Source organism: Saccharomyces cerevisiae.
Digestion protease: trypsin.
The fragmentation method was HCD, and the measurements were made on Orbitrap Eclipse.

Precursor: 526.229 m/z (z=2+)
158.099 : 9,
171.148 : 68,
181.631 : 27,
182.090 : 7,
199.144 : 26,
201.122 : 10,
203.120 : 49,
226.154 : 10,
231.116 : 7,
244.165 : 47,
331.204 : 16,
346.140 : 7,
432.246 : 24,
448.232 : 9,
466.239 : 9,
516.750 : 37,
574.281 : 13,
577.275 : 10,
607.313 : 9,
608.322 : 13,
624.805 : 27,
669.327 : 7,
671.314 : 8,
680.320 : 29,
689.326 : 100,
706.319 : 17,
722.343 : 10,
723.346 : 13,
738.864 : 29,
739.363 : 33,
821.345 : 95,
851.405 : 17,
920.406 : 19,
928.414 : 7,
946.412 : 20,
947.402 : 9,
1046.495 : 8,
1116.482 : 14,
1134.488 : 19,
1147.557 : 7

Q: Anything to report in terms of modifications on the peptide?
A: Modifications to report: none.

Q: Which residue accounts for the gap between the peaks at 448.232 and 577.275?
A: Gap of 129.043 observed, consistent with residue mass 129.043 for glutamate (E).

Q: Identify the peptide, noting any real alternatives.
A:
  MVDEEAMAR: 0.99

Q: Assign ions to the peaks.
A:
- a2+, 203.120
- b2+, 231.116
- b3+, 346.140
- y4+, 448.232
- y5+, 577.275
- y6+, 706.319
- y7+, 821.345
- y8+, 920.406

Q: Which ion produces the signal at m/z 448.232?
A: m/z 448.232, ion y4+, the last 4 residues (AMAR), charge 1+.

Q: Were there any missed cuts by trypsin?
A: None were missed.

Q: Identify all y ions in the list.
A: y4, y5, y6, y7 and y8.